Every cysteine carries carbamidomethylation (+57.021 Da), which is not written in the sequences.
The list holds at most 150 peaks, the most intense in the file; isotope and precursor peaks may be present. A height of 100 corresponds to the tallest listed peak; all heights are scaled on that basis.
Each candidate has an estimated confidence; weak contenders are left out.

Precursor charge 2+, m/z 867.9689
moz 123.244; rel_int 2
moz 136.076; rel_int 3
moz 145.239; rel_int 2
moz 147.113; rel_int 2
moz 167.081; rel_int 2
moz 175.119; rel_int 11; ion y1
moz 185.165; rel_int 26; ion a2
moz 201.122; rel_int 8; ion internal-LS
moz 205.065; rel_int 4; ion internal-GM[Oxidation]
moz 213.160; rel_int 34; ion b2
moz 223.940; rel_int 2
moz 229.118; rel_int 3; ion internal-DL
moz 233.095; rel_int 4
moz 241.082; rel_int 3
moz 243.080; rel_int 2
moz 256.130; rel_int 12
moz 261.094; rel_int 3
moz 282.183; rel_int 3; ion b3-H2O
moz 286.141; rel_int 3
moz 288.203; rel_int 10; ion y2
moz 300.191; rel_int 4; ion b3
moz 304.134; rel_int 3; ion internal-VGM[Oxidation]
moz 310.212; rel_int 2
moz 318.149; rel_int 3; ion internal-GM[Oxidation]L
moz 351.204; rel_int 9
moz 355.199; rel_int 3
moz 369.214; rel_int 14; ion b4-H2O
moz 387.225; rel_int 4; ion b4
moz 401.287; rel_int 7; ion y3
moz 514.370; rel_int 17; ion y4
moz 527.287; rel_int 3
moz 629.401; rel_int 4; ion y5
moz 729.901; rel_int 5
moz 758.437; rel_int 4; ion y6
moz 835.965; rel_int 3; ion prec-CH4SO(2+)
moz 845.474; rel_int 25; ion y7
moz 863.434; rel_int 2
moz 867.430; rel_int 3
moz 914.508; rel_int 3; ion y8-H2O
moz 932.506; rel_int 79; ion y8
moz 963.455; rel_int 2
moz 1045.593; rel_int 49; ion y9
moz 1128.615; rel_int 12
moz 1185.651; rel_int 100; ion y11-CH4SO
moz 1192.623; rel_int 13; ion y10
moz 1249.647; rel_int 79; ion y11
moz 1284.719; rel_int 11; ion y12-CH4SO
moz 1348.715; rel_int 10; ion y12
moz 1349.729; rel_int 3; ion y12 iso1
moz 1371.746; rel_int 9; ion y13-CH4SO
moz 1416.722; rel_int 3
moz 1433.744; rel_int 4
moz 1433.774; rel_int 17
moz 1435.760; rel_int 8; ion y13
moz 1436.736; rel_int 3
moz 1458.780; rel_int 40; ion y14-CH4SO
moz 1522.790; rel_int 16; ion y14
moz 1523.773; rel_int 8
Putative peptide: IVSSVGM[Oxidation]LSSEDLLLR
Match probability: 99%
Modified residues: oxidation on M7; Formula: C74H131N19O26S; Calculated monoisotopic mass: 1733.9233 Da; Precursor mass error: -0.1 ppm; Share of listed intensity explained: 84%; Bonds covered: 14 of 15; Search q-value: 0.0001; Protein's organism: Trichoplusia ni

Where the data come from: The study's record names Spodoptera frugiperda and Trichoplusia ni. Experimental condition: strain: High Five; material: cells; extract: tryptic peptides, high pH reversed-phase prefractionated; method: MaxQuant Andromeda peak list, HCD FTMS. The proteins were cleaved with trypsin. Fragments with a clear isotope pattern were recalculated as singly charged ions.